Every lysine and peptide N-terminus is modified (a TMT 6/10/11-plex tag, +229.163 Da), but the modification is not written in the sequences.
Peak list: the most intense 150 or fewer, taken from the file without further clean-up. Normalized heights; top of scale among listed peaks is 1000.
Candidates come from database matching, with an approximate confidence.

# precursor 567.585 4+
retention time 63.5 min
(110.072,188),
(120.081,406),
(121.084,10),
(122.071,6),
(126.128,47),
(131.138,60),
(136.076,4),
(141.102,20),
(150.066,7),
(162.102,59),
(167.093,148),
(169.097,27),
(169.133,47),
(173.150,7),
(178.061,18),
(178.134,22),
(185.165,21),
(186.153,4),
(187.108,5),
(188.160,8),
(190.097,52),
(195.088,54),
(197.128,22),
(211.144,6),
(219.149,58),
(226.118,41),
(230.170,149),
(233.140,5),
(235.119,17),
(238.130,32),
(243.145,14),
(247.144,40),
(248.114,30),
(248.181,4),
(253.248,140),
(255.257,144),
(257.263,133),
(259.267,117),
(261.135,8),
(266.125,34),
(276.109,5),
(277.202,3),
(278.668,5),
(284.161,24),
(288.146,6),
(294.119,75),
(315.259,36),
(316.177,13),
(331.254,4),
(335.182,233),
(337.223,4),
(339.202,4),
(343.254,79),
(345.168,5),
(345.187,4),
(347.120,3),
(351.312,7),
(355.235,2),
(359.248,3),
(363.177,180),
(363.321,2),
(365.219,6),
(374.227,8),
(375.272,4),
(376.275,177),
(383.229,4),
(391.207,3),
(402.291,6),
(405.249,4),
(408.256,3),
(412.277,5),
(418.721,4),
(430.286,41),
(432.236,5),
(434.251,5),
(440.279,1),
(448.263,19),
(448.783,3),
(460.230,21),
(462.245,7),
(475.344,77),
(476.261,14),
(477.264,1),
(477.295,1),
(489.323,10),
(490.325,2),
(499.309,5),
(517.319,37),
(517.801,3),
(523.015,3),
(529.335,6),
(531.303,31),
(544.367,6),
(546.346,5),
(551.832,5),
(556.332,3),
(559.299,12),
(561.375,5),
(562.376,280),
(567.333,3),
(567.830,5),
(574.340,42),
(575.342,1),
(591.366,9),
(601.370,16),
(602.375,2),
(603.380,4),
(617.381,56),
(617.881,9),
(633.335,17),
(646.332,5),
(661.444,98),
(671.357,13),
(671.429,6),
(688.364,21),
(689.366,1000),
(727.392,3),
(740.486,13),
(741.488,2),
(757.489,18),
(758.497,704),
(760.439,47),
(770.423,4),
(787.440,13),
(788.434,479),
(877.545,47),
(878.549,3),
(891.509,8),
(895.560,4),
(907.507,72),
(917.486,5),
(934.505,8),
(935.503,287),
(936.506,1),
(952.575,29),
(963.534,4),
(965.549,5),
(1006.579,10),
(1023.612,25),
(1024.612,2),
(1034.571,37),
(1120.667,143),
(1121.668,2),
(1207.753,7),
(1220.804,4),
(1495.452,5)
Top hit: LSSGDVFVIPAGHPVSVK (99%)
Mods: only the fixed ones
Elemental formula: C99[13C]8H173N23[15N]2O28
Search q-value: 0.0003
Protein: Cupin type-1 domain-containing protein (KIW84_056125, A0A9D5AGJ1)
Assigned peaks: {"376.275": "y1", "475.344": "y2", "562.376": "y3", "661.444": "y4", "758.497": "y5", "895.560": "y6", "952.575": "y7", "1023.612": "y8", "1120.667": "y9", "374.227": "y9+++", "617.381": "y10++", "343.254": "b1", "430.286": "b2", "517.319": "b3", "574.340": "b4", "689.366": "b5", "788.434": "b6", "935.503": "b7", "1034.571": "b8", "359.248": "y1-NH3", "544.367": "y3-H2O", "740.486": "y5-H2O", "877.545": "y6-H2O", "1006.579": "y8-NH3", "551.832": "y9-H2O++", "412.277": "b2-H2O", "499.309": "b3-H2O", "556.332": "b4-H2O", "671.357": "b5-H2O", "770.423": "b6-H2O", "917.486": "b7-H2O", "315.259": "a1", "402.291": "a2", "489.323": "a3", "546.346": "a4", "760.439": "a6", "907.507": "a7", "141.102": "int(PA-CO)", "167.093": "int(GH-CO)", "169.097": "int(PA)", "169.133": "int(PV-CO)", "187.108": "int(VS)", "195.088": "int(GH)", "197.128": "int(PV)", "211.144": "int(IP)", "219.149": "int(VF-CO)", "226.118": "int(PAG)", "235.119": "int(HP)", "247.144": "int(VF)", "266.125": "int(AGH)", "284.161": "int(PVS)", "339.202": "int(IPAG)", "347.120": "int(SSGD)", "363.177": "int(PAGH)", "383.229": "int(PVSV)", "391.207": "int(GHPV)", "460.230": "int(PAGHP)", "559.299": "int(PAGHPV)", "110.072": "immonium H", "120.081": "immonium F", "230.170": "whole tag", "126.128": "reporter", "131.138": "reporter", "121.084": "immonium F isotope", "490.325": "a3 isotope", "575.342": "b4 isotope", "617.881": "y10++ isotope", "741.488": "y5-H2O isotope", "878.549": "y6-H2O isotope", "936.506": "b7 isotope", "1024.612": "y8 isotope", "1121.668": "y9 isotope"}

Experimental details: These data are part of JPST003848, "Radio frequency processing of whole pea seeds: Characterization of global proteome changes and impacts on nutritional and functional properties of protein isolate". The specimen is from Lathyrus oleraceus subsp. oleraceus. Sample conditions: material: seed protein isolate. The peptides result from digestion with trypsin. Tandem mass spectra were obtained on Q Exactive.